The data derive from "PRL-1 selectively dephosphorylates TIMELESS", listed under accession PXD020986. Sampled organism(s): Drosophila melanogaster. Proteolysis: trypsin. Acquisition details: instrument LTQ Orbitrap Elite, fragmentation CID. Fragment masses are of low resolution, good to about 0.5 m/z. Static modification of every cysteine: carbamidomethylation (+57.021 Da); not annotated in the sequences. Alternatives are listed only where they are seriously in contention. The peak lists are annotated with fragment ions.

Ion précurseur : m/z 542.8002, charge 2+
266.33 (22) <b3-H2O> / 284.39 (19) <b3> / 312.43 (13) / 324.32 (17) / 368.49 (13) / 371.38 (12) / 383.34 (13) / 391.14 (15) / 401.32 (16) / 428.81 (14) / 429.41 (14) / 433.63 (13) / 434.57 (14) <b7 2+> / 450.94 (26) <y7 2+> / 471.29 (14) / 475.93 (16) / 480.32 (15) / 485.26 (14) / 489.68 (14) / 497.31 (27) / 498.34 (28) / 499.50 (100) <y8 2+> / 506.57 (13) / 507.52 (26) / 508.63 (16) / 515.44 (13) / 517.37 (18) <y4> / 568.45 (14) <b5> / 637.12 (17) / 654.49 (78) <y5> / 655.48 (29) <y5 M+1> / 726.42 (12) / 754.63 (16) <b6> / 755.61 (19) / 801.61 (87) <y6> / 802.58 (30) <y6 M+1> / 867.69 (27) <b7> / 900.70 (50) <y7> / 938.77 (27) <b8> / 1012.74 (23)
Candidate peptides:
1. SPVFHWLAK (confidence 99%)
Chemical formula: C54H77N13O11
Monoisotopic mass: 1083.5866 Da
Backbone bonds with an ion: 8 of 8
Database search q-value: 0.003
Precursor neutral mass: 1083.586 Da
Residues the ladder does not order: none